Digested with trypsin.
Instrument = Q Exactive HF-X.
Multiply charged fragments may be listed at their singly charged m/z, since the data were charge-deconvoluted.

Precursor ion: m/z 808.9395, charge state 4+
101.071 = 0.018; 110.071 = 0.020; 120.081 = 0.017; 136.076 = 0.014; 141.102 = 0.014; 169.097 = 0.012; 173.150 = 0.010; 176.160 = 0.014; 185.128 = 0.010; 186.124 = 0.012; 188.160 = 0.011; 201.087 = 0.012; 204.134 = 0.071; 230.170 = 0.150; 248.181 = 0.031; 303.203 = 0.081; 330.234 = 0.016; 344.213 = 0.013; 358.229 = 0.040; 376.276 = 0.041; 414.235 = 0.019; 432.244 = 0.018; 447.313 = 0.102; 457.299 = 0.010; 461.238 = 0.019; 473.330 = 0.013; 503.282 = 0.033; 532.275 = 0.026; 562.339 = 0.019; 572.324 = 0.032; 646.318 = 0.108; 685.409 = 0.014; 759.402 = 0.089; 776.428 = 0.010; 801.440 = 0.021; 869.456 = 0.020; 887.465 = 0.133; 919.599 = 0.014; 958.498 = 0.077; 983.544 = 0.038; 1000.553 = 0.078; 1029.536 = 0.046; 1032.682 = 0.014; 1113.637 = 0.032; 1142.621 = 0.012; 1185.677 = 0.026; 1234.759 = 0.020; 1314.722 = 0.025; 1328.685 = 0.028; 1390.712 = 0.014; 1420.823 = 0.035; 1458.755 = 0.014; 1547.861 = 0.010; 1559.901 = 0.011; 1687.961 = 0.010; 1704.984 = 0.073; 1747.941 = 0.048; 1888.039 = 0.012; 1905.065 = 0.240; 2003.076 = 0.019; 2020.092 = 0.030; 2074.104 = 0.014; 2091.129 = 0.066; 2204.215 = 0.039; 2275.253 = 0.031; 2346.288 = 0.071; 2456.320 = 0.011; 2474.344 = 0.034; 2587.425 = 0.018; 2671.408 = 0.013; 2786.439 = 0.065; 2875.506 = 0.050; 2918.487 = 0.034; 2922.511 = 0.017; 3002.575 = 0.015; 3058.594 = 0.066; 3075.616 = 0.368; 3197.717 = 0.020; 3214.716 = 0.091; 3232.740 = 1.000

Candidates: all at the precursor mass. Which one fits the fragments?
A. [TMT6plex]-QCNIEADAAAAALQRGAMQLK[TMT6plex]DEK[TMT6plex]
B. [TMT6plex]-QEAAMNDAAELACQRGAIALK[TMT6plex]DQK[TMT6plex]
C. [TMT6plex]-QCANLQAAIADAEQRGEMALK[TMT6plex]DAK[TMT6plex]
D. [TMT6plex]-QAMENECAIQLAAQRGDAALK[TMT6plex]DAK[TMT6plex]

Answer: C

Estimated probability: 0.99
Interpreted peaks: 101.07 [imm(Q)]; 230.17 [whole tag]; 330.23 [a1]; 358.23 [b1]; 376.28 [y1]; 447.31 [y2]; 461.24 [b2]; 532.28 [b3]; 562.34 [y3]; 646.32 [b4]; 759.40 [b5]; 869.46 [b6-H2O]; 887.47 [b6]; 919.60 [y4]; 958.50 [b7]; 1029.54 [b8]; 1032.68 [y5]; 1142.62 [b9]; 1234.76 [y7]; 1328.69 [b11]; 1420.82 [y9]; 1559.90 [y10-NH3]; 1687.96 [y11-NH3]; 1704.98 [y11]; 1888.04 [y13-NH3]; 1905.07 [y13]; 2003.08 [y14-NH3]; 2020.09 [y14]; 2074.10 [y15-NH3]; 2091.13 [y15]; 2204.22 [y16]; 2275.25 [y17]; 2346.29 [y18]; 2456.32 [y19-H2O]; 2474.34 [y19]; 2587.43 [y20]; 2671.41 [b21]; 2786.44 [b22]; 2875.51 [y23]; 3232.74 [prec]